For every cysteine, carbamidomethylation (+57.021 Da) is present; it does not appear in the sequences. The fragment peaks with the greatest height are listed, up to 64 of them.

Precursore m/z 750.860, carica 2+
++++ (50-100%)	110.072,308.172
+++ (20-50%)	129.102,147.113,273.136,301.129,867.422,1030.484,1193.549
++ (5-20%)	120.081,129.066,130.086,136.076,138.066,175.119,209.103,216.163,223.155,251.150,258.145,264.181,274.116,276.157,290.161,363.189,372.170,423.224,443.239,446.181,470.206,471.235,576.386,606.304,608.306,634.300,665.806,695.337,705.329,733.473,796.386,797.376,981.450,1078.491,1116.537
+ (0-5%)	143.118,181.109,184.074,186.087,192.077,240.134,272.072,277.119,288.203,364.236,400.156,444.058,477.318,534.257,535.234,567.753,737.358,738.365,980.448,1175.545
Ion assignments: 110.072 imm. H, 120.081 imm. F, 129.102 y1-H2O, 130.086 y1-NH3, 136.076 imm. Y, 143.118 a2, 147.113 y1, 181.109 int AH-CO, 186.087 int GQ, 209.103 int AH, 258.145 y2-H2O, 273.136 int HY-CO, 276.157 y2, 277.119 int FE, 290.161 b3-H2O, 301.129 int HY, 308.172 b3, 372.170 int AHY, 423.224 y3, 443.239 a4, 471.235 b4, 534.257 y4-NH3, 535.234 int AHYY, 606.304 a5, 608.306 y5, 634.300 b5, 665.806 y11(2+), 695.337 y6, 796.386 y7, 867.422 y8, 1030.484 y9, 1078.491 b10, 1175.545 y10-H2O, 1193.549 y10
Proposed peptide: VAHYYATSGQFEK
Posterior probability: 0.99
Runners-up: nothing close
Theoretical neutral mass: 1499.7045 Da
Bond coverage: 10 of 12
Protein match: N ethylmaleimide sensitive factor attachment (EmuJ_000906800, A0A068YA79)
Organism: Echinococcus multilocularis

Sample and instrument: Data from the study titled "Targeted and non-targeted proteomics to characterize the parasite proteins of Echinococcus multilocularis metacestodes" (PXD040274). The analysed material came from Echinococcus multilocularis. Recorded for this sample: material: metacestode vesicle tissue; method: nanoLC C18, Q Exactive, data-dependent label-free. Digestion protease: trypsin. Tandem mass spectra were obtained by HCD.